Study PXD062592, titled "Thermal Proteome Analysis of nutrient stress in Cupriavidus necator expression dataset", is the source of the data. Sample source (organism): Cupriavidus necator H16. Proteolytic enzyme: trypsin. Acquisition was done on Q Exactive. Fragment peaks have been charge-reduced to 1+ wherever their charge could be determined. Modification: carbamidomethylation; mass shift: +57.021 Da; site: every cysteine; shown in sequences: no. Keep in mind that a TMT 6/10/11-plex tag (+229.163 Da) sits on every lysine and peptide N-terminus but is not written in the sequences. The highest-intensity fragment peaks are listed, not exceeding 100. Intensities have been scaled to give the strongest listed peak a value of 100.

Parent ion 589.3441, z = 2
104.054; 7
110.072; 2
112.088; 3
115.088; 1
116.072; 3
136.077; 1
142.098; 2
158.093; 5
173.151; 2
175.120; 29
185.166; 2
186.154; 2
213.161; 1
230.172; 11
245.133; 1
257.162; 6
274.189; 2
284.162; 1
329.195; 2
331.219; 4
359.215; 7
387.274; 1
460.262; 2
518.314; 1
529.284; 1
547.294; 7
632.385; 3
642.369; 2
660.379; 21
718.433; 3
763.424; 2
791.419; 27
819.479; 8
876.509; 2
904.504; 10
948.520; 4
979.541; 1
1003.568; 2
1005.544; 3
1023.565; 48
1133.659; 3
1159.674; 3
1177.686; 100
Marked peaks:
* 1177.686 = prec
* 175.120 = y1
* 791.419 = b5
* 660.379 = b4
* 230.172 = cleaved tag
* 904.504 = b6
* 819.479 = y7
* 547.294 = b3
* 104.054 = imm(M)
* 359.215 = b1
* 257.162 = y2-17
* 158.093 = y1-17
* 331.219 = a1
* 632.385 = a4
* 718.433 = y6
* 112.088 = imm(R-17)
* 460.262 = b2
* 763.424 = a5
* 274.189 = y2
* 1003.568 = b7
* 642.369 = b4-18
* 876.509 = a6
* 185.166 = int(IV-28)
* 529.284 = b3-18
* 245.133 = int(LM)
* 213.161 = int(IV)
* 518.314 = y4
* 387.274 = y3
ID: ETSLMIVR
Conf.: near certain, 99%
Calculated mass: 1176.6739 Da | Error: -0.2 ppm | Share of listed intensity explained: 78% | Bond coverage: 7 of 7 | Protein match: Small ribosomal subunit protein uS9 (rpsI, Q0KED8) | Location: 42-49 | Protein's organism: Cupriavidus necator | Order taken from the database: none